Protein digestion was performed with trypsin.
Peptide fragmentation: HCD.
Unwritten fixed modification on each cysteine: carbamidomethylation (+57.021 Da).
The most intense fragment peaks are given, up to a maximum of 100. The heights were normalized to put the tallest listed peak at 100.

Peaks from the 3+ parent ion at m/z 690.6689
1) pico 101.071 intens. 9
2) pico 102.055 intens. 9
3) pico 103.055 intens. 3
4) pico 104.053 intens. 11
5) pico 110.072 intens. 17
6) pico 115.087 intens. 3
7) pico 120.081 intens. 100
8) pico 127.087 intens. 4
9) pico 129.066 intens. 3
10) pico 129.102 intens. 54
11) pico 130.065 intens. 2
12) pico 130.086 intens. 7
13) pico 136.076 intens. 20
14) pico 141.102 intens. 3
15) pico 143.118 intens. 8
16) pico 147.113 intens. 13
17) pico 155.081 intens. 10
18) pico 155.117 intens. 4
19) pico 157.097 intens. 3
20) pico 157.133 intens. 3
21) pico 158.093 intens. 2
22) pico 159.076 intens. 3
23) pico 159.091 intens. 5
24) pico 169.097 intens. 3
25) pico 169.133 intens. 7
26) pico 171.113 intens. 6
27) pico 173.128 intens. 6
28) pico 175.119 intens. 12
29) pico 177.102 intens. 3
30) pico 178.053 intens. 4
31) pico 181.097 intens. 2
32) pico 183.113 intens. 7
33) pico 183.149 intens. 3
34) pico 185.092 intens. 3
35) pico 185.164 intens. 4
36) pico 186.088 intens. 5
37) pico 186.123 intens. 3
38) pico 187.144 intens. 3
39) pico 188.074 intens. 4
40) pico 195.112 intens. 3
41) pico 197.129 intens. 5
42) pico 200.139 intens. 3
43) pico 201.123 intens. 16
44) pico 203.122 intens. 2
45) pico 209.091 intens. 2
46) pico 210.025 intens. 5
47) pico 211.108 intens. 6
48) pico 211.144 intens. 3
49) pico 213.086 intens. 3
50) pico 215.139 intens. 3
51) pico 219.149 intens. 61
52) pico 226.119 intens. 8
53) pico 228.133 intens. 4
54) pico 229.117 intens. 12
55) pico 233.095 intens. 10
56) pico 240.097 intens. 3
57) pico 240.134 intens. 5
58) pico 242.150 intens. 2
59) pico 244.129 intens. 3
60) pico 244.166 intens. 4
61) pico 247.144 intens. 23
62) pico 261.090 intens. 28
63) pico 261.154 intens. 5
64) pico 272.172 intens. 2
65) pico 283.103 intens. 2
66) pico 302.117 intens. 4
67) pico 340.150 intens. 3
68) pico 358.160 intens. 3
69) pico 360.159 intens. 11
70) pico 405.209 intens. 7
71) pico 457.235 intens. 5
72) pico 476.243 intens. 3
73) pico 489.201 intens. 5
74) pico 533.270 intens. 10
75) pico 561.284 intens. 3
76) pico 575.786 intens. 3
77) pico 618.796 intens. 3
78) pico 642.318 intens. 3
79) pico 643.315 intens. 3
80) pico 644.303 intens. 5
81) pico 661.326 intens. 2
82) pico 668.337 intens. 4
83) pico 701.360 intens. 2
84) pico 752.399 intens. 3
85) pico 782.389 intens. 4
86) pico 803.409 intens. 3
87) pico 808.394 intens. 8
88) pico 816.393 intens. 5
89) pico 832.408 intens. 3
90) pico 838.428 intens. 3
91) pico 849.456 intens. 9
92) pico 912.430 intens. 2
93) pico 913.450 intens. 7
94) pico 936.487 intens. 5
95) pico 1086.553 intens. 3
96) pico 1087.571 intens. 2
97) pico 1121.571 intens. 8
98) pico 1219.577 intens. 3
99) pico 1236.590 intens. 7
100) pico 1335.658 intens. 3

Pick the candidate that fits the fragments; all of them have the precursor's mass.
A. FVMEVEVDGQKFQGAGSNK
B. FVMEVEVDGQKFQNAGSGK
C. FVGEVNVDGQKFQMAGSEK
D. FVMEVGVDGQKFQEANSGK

Best fit: A
In terms of matched b and y ions, the counts are 17 for A, 14 for B, 3 for C and 6 for D.

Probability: 99%
Interpreted peaks:
147.113,y1
261.154,y2
405.209,y4
476.243,y5
533.270,y6
661.326,y7
808.394,y8
936.487,y9
1121.571,y11
561.284,y11²⁺
1236.590,y12
618.796,y12²⁺
1335.658,y13
668.337,y13²⁺
782.389,y15²⁺
912.430,y17²⁺
247.144,b2
129.102,y1-H2O
130.086,y1-NH3
244.129,y2-NH3
643.315,y7-H2O
644.303,y7-NH3
1219.577,y12-NH3
816.393,b7-H2O
219.149,a2
129.066,int. GA
158.093,int. GQ-CO
186.088,int. GQ
201.123,int. EV-CO
211.108,int. EV-H2O
229.117,int. EV
233.095,int. ME-CO
261.090,int. ME
340.150,int. EVE-H2O
358.160,int. EVE
360.159,int. VME
489.201,int. MEVE
101.071,imm. Q
102.055,imm. E
104.053,imm. M
120.081,imm. F